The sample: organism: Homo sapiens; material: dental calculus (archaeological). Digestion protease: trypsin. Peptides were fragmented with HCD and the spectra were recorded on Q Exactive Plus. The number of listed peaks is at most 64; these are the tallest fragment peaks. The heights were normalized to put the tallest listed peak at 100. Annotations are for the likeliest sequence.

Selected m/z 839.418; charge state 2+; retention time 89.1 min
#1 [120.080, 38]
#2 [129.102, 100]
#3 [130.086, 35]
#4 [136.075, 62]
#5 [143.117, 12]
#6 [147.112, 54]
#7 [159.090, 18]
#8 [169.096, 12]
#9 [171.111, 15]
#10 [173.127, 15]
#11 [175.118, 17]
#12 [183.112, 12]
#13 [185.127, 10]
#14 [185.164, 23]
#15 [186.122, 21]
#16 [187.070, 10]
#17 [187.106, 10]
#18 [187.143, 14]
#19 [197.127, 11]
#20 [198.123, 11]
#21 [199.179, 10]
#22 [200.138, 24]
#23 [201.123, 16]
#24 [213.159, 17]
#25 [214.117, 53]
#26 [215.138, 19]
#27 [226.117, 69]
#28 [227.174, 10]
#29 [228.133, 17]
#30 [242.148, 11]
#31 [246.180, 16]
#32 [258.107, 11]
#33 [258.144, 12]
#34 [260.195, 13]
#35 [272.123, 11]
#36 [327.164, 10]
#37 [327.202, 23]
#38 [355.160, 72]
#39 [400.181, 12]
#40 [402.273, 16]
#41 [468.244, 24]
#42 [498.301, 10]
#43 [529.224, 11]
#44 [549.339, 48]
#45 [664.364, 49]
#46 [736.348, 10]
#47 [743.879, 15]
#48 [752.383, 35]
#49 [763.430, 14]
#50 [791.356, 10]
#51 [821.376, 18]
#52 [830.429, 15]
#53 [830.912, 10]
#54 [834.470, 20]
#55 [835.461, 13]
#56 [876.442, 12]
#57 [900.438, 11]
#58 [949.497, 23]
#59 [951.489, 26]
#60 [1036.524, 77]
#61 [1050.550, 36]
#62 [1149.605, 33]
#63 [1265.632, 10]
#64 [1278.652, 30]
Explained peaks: 147.112 y(1), 246.180 y(2), 402.273 y(4), 549.339 y(5), 664.364 y(6), 763.430 y(7), 834.470 y(8), 949.497 y(9), 1036.524 y(10), 1149.605 y(11), 1278.652 y(12), 752.383 y(14) 2+, 272.123 b(3), 400.181 b(4), 529.224 b(5), 129.102 y(1)-H2O, 130.086 y(1)-NH3, 743.879 y(14)-NH3 2+, 830.912 precursor-NH3 2+, 355.160 internal-PQE, 468.244 internal-PQEI, 120.080 imm F
Peptide: SSPQEISDAVDFGVVK - firm, 99%
PTMs: none
Chemical formula: C73H116N18O27
Calculated monoisotopic mass: 1676.8257 Da
Backbone bonds with an ion: 13 of 15
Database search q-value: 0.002
Termini: one end was not made by the enzyme
Order not shown by the fragments: G13-V14